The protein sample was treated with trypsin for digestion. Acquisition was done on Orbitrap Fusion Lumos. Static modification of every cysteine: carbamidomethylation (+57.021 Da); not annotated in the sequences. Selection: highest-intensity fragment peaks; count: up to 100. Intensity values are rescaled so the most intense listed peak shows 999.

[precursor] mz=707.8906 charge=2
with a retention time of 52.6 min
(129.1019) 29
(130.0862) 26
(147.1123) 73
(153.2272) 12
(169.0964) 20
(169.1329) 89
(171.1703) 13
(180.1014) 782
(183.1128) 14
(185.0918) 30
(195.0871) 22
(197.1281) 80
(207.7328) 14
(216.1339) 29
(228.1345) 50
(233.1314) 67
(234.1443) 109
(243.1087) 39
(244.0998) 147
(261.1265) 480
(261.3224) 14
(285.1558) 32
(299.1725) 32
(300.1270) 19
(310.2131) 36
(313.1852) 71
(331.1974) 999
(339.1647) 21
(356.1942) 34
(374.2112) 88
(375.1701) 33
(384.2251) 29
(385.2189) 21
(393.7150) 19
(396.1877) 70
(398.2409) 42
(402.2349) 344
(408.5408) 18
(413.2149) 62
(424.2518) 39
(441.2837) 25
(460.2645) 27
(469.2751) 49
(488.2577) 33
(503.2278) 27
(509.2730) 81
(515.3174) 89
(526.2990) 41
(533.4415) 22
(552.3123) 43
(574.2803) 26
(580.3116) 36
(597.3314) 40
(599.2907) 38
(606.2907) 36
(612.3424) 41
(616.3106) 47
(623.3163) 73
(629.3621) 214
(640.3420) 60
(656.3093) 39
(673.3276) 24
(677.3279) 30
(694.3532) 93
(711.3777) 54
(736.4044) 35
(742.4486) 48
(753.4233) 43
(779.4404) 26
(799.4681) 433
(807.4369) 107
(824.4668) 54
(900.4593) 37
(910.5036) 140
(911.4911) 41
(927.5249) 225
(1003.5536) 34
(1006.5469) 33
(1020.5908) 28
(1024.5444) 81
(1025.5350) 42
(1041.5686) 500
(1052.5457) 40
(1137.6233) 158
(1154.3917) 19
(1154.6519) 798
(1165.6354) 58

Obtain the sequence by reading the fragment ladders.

With a charge of 2+, the precursor at m/z 707.8906 amounts to 1413.767 Da as a neutral molecule.

For the y series, read from the C-terminus and start from water plus a proton (19.018):
y1 147.1123: +128.0945 = K
y2 234.1443: +87.0320 = S
y3 331.1974: +97.0531 = P
y4 402.2349: +71.0375 = A
y5 515.3174: +113.0825 = L/I
y6 629.3621: +114.0447 = N
y7 742.4486: +113.0865 = L/I
y8 799.4681: +57.0195 = G
y9 927.5249: +128.0568 = Q
y10 1041.5686: +114.0437 = N
y11 1154.6519: +113.0833 = L/I
End of the y ladder to MH+: 260.12 = perhaps L/I + M(+15.99), or P + Y (order unknown)

Start at 1.007 (a proton) and follow the b series from the N-terminus:
b2 261.1265: +260.1192 = perhaps L/I + M(+15.99), or P + Y (order unknown)
b3 374.2112: +113.0847 = L/I
b4 488.2577: +114.0465 = N
b5 616.3106: +128.0529 = Q
b6 673.3276: +57.0170 = G
b8 900.4593: +227.1317 = perhaps A + R, or L/I + N, or Q + V (order unknown)

Partial sequence: {260.1192}LNQGLNLAPSK. Read L as L or I.

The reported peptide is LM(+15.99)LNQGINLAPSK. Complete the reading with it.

- LM(+15.99): calculated 260.119, observed 260.1192
Calculated mass 1413.765 Da; observed 1413.767 Da.

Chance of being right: 99%
Peaks accounted for: y1-H2O at 129.1019, y1-NH3 at 130.0862, y1 at 147.1123, AP internal at 169.0964, PS internal at 185.0918, b2-CH4SO at 197.1281, y2-H2O at 216.1339, LN internal at 228.1345, a2 at 233.1314, y2 at 234.1443, NQ internal at 243.1087, b2 at 261.1265, GIN internal at 285.1558, QGI internal at 299.1725, b3-CH4SO at 310.2131, y3-H2O at 313.1852, y3 at 331.1974, LNQ internal at 356.1942, b3 at 374.2112, M(+15.99)LN internal at 375.1701, y4-H2O at 384.2251, GINL internal at 398.2409, y4 at 402.2349, LNQG internal at 413.2149, b4-CH4SO at 424.2518, b4 at 488.2577, M(+15.99)LNQ internal at 503.2278, y5 at 515.3174, b5-CH4SO at 552.3123, b5-NH3 at 599.2907, b5 at 616.3106, y6 at 629.3621, b6-NH3 at 656.3093, b6 at 673.3276, y7 at 742.4486, y8 at 799.4681, b8 at 900.4593, y9-NH3 at 910.5036, y9 at 927.5249, y10-NH3 at 1024.5444, y10 at 1041.5686, y11-NH3 at 1137.6233, y11 at 1154.6519